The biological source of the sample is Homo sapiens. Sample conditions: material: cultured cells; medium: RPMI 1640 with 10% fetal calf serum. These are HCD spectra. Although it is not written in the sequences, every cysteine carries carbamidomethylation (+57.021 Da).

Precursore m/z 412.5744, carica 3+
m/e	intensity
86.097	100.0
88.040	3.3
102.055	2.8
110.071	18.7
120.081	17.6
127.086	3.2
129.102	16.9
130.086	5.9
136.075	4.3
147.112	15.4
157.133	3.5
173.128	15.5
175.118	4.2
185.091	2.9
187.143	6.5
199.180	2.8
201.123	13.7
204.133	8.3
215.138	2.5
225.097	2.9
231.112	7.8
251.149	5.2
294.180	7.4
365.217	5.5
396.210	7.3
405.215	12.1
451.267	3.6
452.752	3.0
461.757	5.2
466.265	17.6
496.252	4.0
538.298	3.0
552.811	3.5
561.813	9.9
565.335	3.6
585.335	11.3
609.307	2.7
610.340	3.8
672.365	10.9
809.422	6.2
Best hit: ISLLHSPGNIGK
ID confidence: 99%
PTMs: none; Chemical formula: C55H94N16O16; Theoretical neutral mass: 1234.7034 Da; Error: -1.6 ppm; Bonds covered: 8 of 11; Protein: Nuclear pore complex protein Nup88 (NUP88, Q99567); Species: Homo sapiens; Observed mass: 1234.701 Da; Order not fixed by the main ion series: P7-I10
Identified fragments: 147.112 -> y(1); 204.133 -> y(2); 585.335 -> y(6); 672.365 -> y(7); 809.422 -> y(8); 405.215 -> y(8)^2; 461.757 -> y(9)^2; 561.813 -> y(11)^2; 201.123 -> b(2); 129.102 -> y(1)-H2O; 130.086 -> y(1)-NH3; 396.210 -> y(8)-H2O^2; 452.752 -> y(9)-H2O^2; 552.811 -> y(11)-H2O^2; 173.128 -> a(2); 185.091 -> int SP; 225.097 -> int HS; 251.149 -> int LH; 451.267 -> int SLLH; 86.097 -> immonium L/I; 110.071 -> immonium H